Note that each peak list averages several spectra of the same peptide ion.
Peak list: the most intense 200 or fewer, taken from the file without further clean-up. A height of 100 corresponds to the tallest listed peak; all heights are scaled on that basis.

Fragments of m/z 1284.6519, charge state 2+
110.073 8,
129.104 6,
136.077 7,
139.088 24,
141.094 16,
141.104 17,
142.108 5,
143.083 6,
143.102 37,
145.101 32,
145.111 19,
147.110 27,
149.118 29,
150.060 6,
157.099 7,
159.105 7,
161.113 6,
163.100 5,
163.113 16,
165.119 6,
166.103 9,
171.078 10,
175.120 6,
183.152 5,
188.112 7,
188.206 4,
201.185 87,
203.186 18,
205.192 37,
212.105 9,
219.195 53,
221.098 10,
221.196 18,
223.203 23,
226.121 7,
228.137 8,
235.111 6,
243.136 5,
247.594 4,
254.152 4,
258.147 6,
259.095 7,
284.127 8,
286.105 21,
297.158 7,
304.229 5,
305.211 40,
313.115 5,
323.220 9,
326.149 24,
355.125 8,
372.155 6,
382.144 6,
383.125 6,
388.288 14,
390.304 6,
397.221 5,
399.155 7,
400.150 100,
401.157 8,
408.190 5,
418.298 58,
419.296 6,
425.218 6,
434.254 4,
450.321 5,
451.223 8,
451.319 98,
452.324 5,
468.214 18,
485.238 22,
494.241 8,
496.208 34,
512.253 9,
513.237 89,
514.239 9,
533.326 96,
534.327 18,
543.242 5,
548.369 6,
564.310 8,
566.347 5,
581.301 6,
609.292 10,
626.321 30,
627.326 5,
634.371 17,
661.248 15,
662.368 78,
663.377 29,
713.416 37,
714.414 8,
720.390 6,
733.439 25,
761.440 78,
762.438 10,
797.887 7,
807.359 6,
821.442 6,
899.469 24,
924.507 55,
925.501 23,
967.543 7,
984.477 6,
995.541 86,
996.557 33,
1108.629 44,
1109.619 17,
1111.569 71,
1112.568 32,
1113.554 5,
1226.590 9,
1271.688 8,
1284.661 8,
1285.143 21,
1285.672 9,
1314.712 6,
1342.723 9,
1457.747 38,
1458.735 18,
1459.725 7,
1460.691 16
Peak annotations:
y1 451.319
b2 533.326
b6 995.541
b3 662.368
b4 761.440
y7 1111.569
b1 418.298
b5 924.507
b7 1108.629
cleaved tag 305.211
b10 1457.747
y3 713.416
b6 M+1 996.557
y7 M+1 1112.568
b3 M+1 663.377
a4 733.439
b5 M+1 925.501
precursor++ M+1 1285.143
b10 M+1 1458.735
b2 M+1 534.327
a3 634.371
b7 M+1 1109.619
y10 1460.691
int. PDADFD 661.248
b4 M+1 762.438
b9 1342.723
y8 1226.590
y3 M+1 714.414
int. ADP 284.127
precursor++ 1284.661
b8 1271.688
int. ADPD 399.155
a6 967.543
b10 M+2 1459.725
imm. Y 136.077
b1 M+1 419.296
a1 390.304
y1 M+1 452.324
y7 M+2 1113.554
y2 566.347
Peptide candidates:
1. [+304.2054]-LDEVYALYADPDADFDK[+304.2054] (99%)
Modified residues: an iTRAQ 8-plex tag on the N-terminus and an iTRAQ 8-plex tag on K17
Calculated monoisotopic mass: 2567.2893 Da
Intensity explained: 49%
From protein: Energy-dependent translational throttle protein EttA (ettA, P0A9W3)
Taxon: Escherichia coli

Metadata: Species: Escherichia coli. Fragmentation mode: HCD.